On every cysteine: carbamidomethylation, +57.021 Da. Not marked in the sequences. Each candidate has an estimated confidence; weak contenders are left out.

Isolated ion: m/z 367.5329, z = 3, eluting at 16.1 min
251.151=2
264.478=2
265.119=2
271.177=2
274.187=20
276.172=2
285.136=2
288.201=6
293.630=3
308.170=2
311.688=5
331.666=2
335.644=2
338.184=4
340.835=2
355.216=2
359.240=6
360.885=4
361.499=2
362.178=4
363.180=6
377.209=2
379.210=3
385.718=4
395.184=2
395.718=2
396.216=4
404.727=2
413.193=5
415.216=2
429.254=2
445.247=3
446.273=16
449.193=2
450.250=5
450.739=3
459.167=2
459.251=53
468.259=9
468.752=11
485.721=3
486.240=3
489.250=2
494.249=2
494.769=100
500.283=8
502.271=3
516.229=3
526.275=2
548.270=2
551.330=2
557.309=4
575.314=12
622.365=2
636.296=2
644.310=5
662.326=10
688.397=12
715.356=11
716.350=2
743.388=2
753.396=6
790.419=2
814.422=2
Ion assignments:
* 271.177 = y2-17
* 288.201 = y2
* 359.240 = y3
* 379.210 = QHI internal
* 395.184 = b3-18
* 413.193 = b3
* 446.273 = y4
* 468.259 = y8-18^2
* 468.752 = y8-17^2
* 526.275 = b4
* 557.309 = y5-18
* 575.314 = y5
* 688.397 = y6
Top candidate: FQHIESALR
Confidence in the match: firm, 99%
Runners-up: none found
Mods: none | Theoretical neutral mass: 1099.5774 Da | Backbone bonds with an ion: 5 of 8 | Species: Myxococcus xanthus | Measured neutral mass: 1099.577 Da | Residues whose order the peaks leave open: F1-H3, L8-R9

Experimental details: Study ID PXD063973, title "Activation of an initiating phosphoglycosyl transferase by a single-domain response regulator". The origin of the sample is Myxococcus xanthus DK 1622. Sample details: strain: DK1622 background; material: cells. Cleavage enzyme: trypsin. Instrument: Orbitrap Exploris 480 (fragmentation by HCD).